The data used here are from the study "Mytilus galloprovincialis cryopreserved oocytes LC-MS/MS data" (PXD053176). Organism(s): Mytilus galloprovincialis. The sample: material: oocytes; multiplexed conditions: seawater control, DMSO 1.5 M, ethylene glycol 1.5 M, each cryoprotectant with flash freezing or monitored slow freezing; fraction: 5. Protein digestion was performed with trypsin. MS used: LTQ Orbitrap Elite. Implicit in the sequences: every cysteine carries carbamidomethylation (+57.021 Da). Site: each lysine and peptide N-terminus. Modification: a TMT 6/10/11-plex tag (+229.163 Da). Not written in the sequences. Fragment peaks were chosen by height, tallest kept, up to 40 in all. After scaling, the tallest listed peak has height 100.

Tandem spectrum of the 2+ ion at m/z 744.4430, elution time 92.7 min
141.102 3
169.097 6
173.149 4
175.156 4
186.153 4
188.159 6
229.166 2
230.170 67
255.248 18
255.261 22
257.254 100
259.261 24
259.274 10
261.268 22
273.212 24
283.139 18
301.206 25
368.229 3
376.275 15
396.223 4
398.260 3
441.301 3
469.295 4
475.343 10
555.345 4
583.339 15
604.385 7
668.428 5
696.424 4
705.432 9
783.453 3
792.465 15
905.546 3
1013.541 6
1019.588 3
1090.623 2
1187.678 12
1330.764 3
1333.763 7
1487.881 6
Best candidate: APANISTEVK
Posterior probability: 0.99
Molecular formula: C60[13C]8H116N14[15N]2O20 | Intensity explained: 53% | Protein match: Elongation factor 1-alpha (EF1-alpha, Q6BD10) | Residues: 281-290 | Protein's organism: Mytilus galloprovincialis | Observed mass: 1486.871 Da | Specificity: one end was not made by the enzyme | Residues the ladder does not order: none
What each peak is: y1 376.275, y2 475.343, y3 604.385, y4 705.432, y5 792.465, y6 905.546, y7 1019.588, y8 1090.623, y9 1187.678, b1 301.206, b2 398.260, b3 469.295, b4 583.339, b5 696.424, b6 783.453, b8 1013.541, a1 273.212, a3 441.301, a4 555.345, a5 668.428, p 1487.881, int(PAN) 283.139, int(PANI) 396.223, whole tag 230.170